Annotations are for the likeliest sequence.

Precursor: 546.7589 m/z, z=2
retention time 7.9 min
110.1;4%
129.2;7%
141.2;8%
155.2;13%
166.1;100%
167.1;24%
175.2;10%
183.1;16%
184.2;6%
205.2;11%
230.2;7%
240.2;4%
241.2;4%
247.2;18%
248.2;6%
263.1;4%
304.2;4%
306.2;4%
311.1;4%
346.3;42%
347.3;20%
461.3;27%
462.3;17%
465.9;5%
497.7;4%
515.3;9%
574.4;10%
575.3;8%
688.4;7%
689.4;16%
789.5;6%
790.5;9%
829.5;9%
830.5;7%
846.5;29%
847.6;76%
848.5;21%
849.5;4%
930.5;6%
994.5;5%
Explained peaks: 346.3 y3, 846.5 y8, 461.3 y4, 247.2 b2, 574.4 y5, 175.2 y1, 829.5 y8-17, 688.4 y6, 230.2 b2-17, 789.5 y7, 304.2 b3
Leading candidate: VM(ox)GTNIDGNR 99%
Cleavages seen: 7 of 9; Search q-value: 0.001; Taxon: Apis mellifera; Order not shown by the fragments: V1-M2, G8-N9

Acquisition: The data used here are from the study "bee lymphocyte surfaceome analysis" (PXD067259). Origin (species): Apis mellifera. Sample conditions: material: hemocytes; extract: cell-surface tryptic shaving peptides. Enzyme used for proteolysis: trypsin. How were the spectra acquired? On Orbitrap Exploris 240, using HCD. Fragment tolerance: 0.5 m/z.